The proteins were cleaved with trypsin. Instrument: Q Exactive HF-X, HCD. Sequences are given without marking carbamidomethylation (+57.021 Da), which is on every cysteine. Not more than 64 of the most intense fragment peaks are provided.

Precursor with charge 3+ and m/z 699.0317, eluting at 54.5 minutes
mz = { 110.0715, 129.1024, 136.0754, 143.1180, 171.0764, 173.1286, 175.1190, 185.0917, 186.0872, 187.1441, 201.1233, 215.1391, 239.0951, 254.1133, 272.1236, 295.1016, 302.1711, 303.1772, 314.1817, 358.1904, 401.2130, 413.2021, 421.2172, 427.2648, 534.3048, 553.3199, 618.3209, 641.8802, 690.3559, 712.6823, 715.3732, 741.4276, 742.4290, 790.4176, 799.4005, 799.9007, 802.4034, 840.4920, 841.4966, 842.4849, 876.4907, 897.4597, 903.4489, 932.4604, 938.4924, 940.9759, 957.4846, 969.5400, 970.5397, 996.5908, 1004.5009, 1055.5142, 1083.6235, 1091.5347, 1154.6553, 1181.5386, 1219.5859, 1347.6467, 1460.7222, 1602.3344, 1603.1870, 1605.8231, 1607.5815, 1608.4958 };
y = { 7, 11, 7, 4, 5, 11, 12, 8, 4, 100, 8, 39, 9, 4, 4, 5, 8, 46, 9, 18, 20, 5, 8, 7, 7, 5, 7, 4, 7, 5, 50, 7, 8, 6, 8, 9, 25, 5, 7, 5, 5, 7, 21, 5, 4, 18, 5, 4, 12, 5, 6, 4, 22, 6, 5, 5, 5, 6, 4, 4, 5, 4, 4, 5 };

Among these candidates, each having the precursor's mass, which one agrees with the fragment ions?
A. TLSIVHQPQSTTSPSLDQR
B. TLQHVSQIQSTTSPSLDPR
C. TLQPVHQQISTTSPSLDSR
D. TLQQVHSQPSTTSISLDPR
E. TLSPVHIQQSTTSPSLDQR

Option E.

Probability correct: 0.99
Peak labels: y1 (175.1190) | y2 (303.1772) | y5 (618.3209) | y6 (715.3732) | y6 2+ (358.1904) | y7 (802.4034) | y8 (903.4489) | y9 (1004.5009) | y10 (1091.5347) | y11 (1219.5859) | y12 (1347.6467) | y13 (1460.7222) | y14 2+ (799.4005) | y16 2+ (897.4597) | y17 2+ (940.9759) | b2 (215.1391) | b3 (302.1711) | b8 (876.4907) | y17-NH3 2+ (932.4604) | a2 (187.1441) | internal-LS-CO (173.1286) | internal-SP (185.0917) | internal-LS (201.1233) | internal-SPS-H2O (254.1133) | internal-SPS (272.1236) | internal-PSLD (413.2021) | internal-SPVH (421.2172) | imm H (110.0715) | y14 2+ 13C (799.9007)